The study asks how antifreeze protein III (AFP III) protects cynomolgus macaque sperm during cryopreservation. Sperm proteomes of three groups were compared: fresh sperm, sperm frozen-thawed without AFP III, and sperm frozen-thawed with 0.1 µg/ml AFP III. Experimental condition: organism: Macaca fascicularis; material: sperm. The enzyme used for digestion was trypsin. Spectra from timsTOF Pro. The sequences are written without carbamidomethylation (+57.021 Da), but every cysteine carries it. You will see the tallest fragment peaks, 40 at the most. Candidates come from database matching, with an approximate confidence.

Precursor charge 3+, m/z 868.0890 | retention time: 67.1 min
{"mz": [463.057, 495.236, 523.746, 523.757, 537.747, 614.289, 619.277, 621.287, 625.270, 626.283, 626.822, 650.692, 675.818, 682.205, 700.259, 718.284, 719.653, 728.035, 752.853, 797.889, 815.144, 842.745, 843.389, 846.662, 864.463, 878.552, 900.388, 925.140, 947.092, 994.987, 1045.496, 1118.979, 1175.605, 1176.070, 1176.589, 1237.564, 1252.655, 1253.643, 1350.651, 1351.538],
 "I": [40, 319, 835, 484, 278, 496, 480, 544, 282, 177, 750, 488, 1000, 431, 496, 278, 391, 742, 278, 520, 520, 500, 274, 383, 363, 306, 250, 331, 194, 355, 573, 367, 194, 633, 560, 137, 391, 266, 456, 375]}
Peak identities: y7 (864.463), y11 (1252.655), y11++ (626.822), y17++ (994.987), y20++ +LFT (1175.605), b5 (614.289), b9++ (537.747), b10 +Y (1237.564), b10++ (619.277), b11 +I (1350.651), b11++ (675.818), b13++ +PG (752.853), b18++ (1045.496), b4-H2O (495.236)
Proposed peptide: HDLFTPEPHYIPGYAGFFPQLR (90%)
Formula: C126H172N30O31; Backbone bonds with an ion: 8 of 21; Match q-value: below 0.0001; Precursor neutral mass: 2601.245 Da